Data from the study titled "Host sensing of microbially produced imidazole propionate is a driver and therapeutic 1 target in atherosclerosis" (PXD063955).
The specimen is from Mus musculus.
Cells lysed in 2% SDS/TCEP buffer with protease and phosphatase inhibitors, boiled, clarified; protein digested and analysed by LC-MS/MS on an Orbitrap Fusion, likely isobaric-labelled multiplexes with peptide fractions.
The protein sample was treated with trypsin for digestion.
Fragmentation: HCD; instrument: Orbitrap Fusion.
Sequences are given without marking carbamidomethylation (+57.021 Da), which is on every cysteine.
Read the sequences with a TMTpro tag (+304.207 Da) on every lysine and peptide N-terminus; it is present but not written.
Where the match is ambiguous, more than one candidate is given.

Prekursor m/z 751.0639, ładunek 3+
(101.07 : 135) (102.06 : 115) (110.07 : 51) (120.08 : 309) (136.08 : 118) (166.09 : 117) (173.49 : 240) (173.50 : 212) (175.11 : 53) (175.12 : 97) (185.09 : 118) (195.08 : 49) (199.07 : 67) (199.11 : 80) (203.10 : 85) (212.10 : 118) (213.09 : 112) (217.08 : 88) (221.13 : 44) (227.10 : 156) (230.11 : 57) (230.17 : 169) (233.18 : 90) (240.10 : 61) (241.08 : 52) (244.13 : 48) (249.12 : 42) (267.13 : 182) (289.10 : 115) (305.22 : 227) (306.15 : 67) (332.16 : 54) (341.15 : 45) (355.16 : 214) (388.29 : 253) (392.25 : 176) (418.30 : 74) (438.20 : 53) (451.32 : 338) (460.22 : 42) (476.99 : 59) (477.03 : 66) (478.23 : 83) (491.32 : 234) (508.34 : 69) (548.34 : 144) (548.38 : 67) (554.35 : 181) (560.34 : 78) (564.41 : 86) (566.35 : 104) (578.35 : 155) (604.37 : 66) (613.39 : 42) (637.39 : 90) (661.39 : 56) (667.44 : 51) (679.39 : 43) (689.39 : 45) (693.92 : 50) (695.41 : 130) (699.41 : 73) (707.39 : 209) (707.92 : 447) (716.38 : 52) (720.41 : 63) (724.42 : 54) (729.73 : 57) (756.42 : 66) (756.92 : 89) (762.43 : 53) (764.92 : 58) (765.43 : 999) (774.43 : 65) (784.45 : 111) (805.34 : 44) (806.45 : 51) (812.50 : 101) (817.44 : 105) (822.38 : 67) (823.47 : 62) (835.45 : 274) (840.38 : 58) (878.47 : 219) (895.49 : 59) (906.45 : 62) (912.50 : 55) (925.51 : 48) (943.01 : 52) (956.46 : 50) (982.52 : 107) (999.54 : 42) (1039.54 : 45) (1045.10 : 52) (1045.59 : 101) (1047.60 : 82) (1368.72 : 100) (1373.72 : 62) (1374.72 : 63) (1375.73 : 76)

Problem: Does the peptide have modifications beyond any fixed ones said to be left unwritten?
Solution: No, nothing to report.

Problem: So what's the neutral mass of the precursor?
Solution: The value is 2250.170 Da, the product of (m/z − 1.00728) and 3.

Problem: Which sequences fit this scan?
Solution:
#1 SVSEQFKDPEQTTF	high

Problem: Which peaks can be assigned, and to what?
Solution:
166.09: y1
267.13: y2
392.25: b1
491.32: b2
578.35: b3
707.39: b4
835.45: b5
982.52: b6
707.92: b7^2+
765.43: b8^2+
878.47: b10^2+
249.12: y2-H2O
478.23: y4-H2O
560.34: b3-H2O
689.39: b4-H2O
817.44: b5-H2O
756.42: b8-H2O^2+
756.92: b8-NH3^2+
355.16: internal PEQ
695.41: internal FKD
774.43: internal KDPE
823.47: internal QFKD
101.07: imm. Q
102.06: imm. E
120.08: imm. F
305.22: whole tag

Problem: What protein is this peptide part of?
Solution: ATPase GET3 (Get3, O54984), residues 231 to 244.

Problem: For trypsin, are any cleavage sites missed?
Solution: Yes, 1; the enzyme did not cut after K7.

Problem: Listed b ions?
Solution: b1, b2, b3, b4, b5, b6, b7, b8 and b10.

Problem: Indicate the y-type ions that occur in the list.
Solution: y1 and y2.